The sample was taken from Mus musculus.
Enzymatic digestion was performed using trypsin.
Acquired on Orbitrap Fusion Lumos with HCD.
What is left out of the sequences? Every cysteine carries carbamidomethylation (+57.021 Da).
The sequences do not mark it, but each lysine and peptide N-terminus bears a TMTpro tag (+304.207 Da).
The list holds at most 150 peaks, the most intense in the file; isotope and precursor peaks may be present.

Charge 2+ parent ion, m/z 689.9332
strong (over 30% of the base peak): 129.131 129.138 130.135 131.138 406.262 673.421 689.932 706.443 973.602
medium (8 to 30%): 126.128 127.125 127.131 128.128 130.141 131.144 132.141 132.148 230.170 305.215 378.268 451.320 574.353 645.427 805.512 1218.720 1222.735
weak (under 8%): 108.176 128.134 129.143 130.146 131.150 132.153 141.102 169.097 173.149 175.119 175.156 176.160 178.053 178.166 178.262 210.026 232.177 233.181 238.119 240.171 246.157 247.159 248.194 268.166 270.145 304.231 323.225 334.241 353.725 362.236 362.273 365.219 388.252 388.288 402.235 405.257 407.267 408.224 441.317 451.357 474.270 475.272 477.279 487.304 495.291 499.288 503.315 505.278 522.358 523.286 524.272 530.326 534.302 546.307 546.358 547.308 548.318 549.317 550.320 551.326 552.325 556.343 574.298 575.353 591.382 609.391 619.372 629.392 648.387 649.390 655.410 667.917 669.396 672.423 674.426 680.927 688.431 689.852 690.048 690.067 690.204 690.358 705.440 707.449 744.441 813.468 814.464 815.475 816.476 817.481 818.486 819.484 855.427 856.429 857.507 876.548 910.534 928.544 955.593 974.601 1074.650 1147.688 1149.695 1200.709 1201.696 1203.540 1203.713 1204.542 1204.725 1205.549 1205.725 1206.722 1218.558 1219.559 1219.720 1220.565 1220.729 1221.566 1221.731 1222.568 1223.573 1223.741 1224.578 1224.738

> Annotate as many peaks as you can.
451.320 is y(1); 522.358 is y(2); 609.391 is y(3); 706.443 is y(4); 353.725 is y(4)^2+; 805.512 is y(5); 876.548 is y(6); 973.602 is y(7); 487.304 is y(7)^2+; 406.262 is b(1); 503.315 is b(2); 574.353 is b(3); 673.421 is b(4); 857.507 is b(6); 928.544 is b(7); 591.382 is y(3)-18; 688.431 is y(4)-18; 955.593 is y(7)-18; 556.343 is b(3)-18; 655.410 is b(4)-18; 910.534 is b(7)-18; 378.268 is a(1); 546.358 is a(3); 645.427 is a(4); 680.927 is p-18^2+; 689.932 is p^2+; 141.102 is int. PA-28; 169.097 is int. PA; 268.166 is int. PAV; 365.219 is int. PAVP; 523.286 is int. PAVPSA; 305.215 is intact tag; 126.128 is reporter ion; 127.125 is reporter ion; 127.131 is reporter ion; 128.128 is reporter ion; 128.134 is reporter ion; 129.131 is reporter ion; 129.138 is reporter ion; 129.143 is reporter ion; 130.135 is reporter ion; 130.141 is reporter ion; 130.146 is reporter ion; 131.138 is reporter ion; 131.144 is reporter ion; 131.150 is reporter ion; 132.141 is reporter ion; 132.148 is reporter ion; 132.153 is reporter ion; 407.267 is b(1) 13C; 575.353 is b(3) 13C; 674.426 is b(4) 13C; 707.449 is y(4) 13C; 974.601 is y(7) 13C

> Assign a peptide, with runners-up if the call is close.
TPAVPSAK, 99%

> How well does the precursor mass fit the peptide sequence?
Theoretical m/z 689.9311; mass error +3.0 ppm.

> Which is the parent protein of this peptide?
Alpha-methylacyl-CoA racemase (Amacr, O09174), residues 333 to 340.

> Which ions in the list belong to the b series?
b1, b2, b3, b4, b6 and b7.